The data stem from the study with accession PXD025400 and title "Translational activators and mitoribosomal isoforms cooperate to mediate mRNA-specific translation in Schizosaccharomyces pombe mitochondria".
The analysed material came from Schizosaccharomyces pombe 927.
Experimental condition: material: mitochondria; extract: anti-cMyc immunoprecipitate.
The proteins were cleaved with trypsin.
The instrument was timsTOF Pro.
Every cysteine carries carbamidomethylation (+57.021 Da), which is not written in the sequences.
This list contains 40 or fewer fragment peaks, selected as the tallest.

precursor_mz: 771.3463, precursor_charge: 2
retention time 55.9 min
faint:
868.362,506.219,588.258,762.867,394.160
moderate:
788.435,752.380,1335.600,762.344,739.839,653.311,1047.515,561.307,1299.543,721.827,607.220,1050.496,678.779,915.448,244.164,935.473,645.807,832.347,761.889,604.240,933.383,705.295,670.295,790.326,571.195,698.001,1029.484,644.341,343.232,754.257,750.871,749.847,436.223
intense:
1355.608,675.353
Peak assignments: 244.164 is y2 | 343.232 is y3 | 561.307 is y5 | 607.220 is b6 | 675.353 is y6 | 754.257 is b7 | 762.344 is prec-H2O++ | 788.435 is y7 | 935.473 is y8 | 1050.496 is y9 | 1335.600 is y12-H2O
Putative peptide: STSDTDM[Oxidation]LNMSVPK [99%]
Modifications: oxidation on M7
Molecular formula: C61H104N16O26S2
Monoisotopic mass: 1540.6749 Da
Bond coverage: 7 of 13
Protein: Lysophospholipid acyltransferase (ale1, O42916)
Protein positions: 488-501